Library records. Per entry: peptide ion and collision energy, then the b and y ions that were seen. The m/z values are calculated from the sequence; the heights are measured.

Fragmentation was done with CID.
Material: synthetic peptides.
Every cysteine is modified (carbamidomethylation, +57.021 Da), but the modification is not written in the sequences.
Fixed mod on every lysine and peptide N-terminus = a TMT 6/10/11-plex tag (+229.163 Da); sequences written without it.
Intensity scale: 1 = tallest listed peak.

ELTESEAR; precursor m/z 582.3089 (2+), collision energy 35
989.499/0.160 (b7)
918.462/1.000 (b6)
805.405/0.180 (y7)
789.419/0.130 (b5)
702.387/0.440 (b4)
692.321/0.090 (y6)
591.273/0.030 (y5)
472.297/0.120 (b2)
462.231/0.360 (y4)
375.199/0.020 (y3)
359.213/0.160 (b1)
346.664/0.050 (y6^2)
246.156/0.780 (y2)
175.119/0.070 (y1)

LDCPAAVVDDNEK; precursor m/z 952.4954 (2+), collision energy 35
1561.737/0.180 (y12)
1528.715/0.170 (b12)
1446.710/0.800 (y11)
1399.672/0.040 (b11)
1286.679/0.740 (y10)
1285.630/0.680 (b10)
1189.626/0.080 (y9)
1170.603/0.590 (b9)
1118.589/0.200 (y8)
1055.576/0.220 (b8)
1047.552/0.290 (y7)
956.507/0.110 (b7)
857.439/0.490 (b6)
849.415/0.370 (y5)
786.402/0.230 (b5)
781.372/0.020 (y12^2)
734.388/1.000 (y4)
723.858/0.020 (y11^2)
715.365/0.040 (b4)
643.843/0.030 (y10^2)
619.361/0.940 (y3)
618.312/0.440 (b3)
559.798/0.120 (y8^2)
524.280/0.010 (y7^2)
505.318/0.080 (y2)
474.745/0.030 (y6^2)
458.281/0.990 (b2)
376.276/0.320 (y1)
343.254/0.120 (b1)

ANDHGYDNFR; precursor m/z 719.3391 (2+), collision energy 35
1263.559/0.040 (b9)
1137.471/0.020 (y9)
1116.491/0.020 (b8)
1023.428/0.020 (y8)
1002.448/0.280 (b7)
908.401/0.830 (y7)
887.421/0.030 (b6)
771.342/0.040 (y6)
724.358/0.010 (b5)
667.336/0.060 (b4)
632.283/0.050 (b9^2)
558.749/0.060 (b8^2)
551.257/0.020 (y4)
530.277/1.000 (b3)
501.728/0.030 (b7^2)
444.214/0.010 (b6^2)
436.230/0.340 (y3)
415.250/0.050 (b2)
362.682/0.010 (b5^2)
322.187/0.020 (y2)
301.207/0.040 (b1)

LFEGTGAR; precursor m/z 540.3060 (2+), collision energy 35
905.493/0.490 (b7)
834.456/0.380 (b6)
777.434/0.230 (b5)
737.358/0.790 (y7)
676.387/0.160 (b4)
619.365/0.900 (b3)
590.289/0.160 (y6)
490.323/0.250 (b2)
461.247/1.000 (y5)
404.225/0.040 (y4)
369.182/0.010 (y7^2)
343.254/0.380 (b1)
303.178/0.030 (y3)
246.156/0.010 (y2)
231.127/0.020 (y5^2)
175.119/0.170 (y1)

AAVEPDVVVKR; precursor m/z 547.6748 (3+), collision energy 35
1041.662/0.020 (y7)
911.504/0.020 (b7)
812.435/0.310 (b6)
733.953/0.080 (b10^2)
670.909/0.070 (y10^2)
635.390/0.020 (y9^2)
600.355/0.200 (b4)
585.856/0.020 (y8^2)
521.335/0.400 (y7^2)
472.808/0.020 (y6^2)
471.313/0.040 (b3)
415.295/1.000 (y5^2)
372.244/0.030 (b2)
365.760/0.020 (y4^2)
301.207/0.020 (b1)
175.119/0.010 (y1)

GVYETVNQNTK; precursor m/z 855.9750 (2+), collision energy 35
1424.758/0.060 (y10)
1335.674/0.100 (b10)
1325.690/0.370 (y9)
1234.627/0.130 (b9)
1162.627/0.270 (y8)
1120.584/0.190 (b8)
1033.584/0.520 (y7)
992.525/0.230 (b7)
932.536/0.270 (y6)
878.482/0.270 (b6)
833.468/1.000 (y5)
779.414/0.410 (b5)
719.425/0.180 (y4)
678.366/0.540 (b4)
591.366/0.210 (y3)
549.323/0.250 (b3)
477.323/0.150 (y2)
386.260/0.250 (b2)
376.276/0.190 (y1)
287.192/0.120 (b1)

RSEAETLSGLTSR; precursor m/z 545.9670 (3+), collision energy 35
1163.590/0.010 (y11)
1160.611/0.030 (b9)
1034.548/0.070 (y10)
1016.557/0.030 (b7)
963.511/0.030 (y9)
903.473/0.090 (b6)
834.468/0.230 (y8)
802.426/0.070 (b5)
733.420/0.260 (y7)
731.391/0.120 (b12^2)
687.875/0.180 (b11^2)
673.383/0.060 (b4)
637.351/0.310 (b10^2)
625.815/0.030 (y12^2)
620.336/1.000 (y6)
602.346/0.110 (b3)
582.299/0.060 (y11^2)
580.809/0.390 (b9^2)
552.298/0.110 (b8^2)
533.304/0.430 (y5)
517.777/0.040 (y10^2)
508.782/0.390 (b7^2)
482.259/0.050 (y9^2)
476.283/0.130 (y4)
473.303/0.140 (b2)
452.240/0.430 (b6^2)
417.738/0.010 (y8^2)
401.716/0.580 (b5^2)
386.271/0.030 (b1)
367.214/0.020 (y7^2)
363.199/0.120 (y3)
337.195/0.080 (b4^2)
310.672/0.020 (y6^2)
301.677/0.250 (b3^2)
262.151/0.040 (y2)
237.155/0.030 (b2^2)
193.639/0.040 (b1^2)
175.119/0.070 (y1)

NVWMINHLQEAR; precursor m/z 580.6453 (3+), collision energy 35
1124.587/0.010 (b7)
1111.568/0.020 (y9)
987.528/0.280 (b6)
980.527/0.060 (y8)
873.485/0.250 (b5)
867.443/0.330 (y7)
783.408/0.140 (b11^2)
760.401/0.530 (b4)
753.400/0.280 (y6)
747.890/1.000 (b10^2)
698.861/0.030 (y11^2)
683.369/0.250 (b9^2)
649.327/0.060 (y10^2)
629.361/0.310 (b3)
619.339/0.240 (b8^2)
616.341/0.600 (y5)
562.797/0.400 (b7^2)
556.287/0.100 (y9^2)
503.257/0.510 (y4)
490.767/0.060 (y8^2)
443.282/0.160 (b2)
434.225/0.130 (y7^2)
377.204/0.210 (y6^2)
375.199/0.070 (y3)
344.213/0.040 (b1)
252.132/0.030 (y4^2)
246.156/0.480 (y2)
175.119/0.040 (y1)

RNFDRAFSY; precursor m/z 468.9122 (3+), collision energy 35
905.415/0.083 (y7)
643.320/0.500 (y5)
612.328/0.167 (b8^2)
568.812/0.167 (b7^2)
487.219/0.667 (y4)
381.708/1.000 (b4^2)
379.677/0.333 (y6^2)
269.113/0.250 (y2)
250.661/0.250 (b2^2)
193.639/0.167 (b1^2)
182.081/0.333 (y1)

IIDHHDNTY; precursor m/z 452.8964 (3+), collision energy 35
708.424/0.030 (b4)
588.304/1.000 (b8^2)
571.365/0.190 (b3)
537.780/0.350 (b7^2)
480.759/0.150 (b6^2)
423.245/0.070 (b5^2)
393.662/0.030 (y6^2)
354.716/0.030 (b4^2)
343.254/0.010 (b1)
283.129/0.090 (y2)
182.081/0.310 (y1)